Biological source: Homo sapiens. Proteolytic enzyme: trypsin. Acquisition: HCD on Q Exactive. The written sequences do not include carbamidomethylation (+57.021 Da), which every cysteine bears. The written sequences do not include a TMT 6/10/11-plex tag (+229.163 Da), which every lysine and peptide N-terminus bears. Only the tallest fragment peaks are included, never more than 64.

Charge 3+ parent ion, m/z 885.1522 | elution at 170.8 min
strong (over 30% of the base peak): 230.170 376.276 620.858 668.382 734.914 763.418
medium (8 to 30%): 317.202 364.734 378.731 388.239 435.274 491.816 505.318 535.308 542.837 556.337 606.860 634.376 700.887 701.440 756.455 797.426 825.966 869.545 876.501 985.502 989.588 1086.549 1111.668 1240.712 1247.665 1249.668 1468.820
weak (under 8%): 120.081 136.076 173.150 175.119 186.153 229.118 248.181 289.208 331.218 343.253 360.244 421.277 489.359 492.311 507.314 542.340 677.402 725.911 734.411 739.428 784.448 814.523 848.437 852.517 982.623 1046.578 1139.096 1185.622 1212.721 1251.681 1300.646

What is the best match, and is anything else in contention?
RIQEIIEQ[Deamidated]LDVTTSEYEK
Chance of being right: 99%

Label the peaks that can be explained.
376.276 y1
505.318 y2
668.382 y3
797.426 y4
985.502 y6
1086.549 y7
1185.622 y8
1300.646 y9
756.455 b4
378.731 b4^2
869.545 b5
435.274 b5^2
982.623 b6
491.816 b6^2
1111.668 b7
556.337 b7^2
1240.712 b8
620.858 b8^2
677.402 b9^2
1468.820 b10
734.914 b10^2
784.448 b11^2
739.428 b4-NH3
852.517 b5-NH3
725.911 b10-H2O^2
825.966 b12-H2O^2
1212.721 a8
229.118 internal LD
136.076 imm. Y
230.170 intact tag

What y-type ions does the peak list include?
y1, y2, y3, y4, y6, y7, y8 and y9.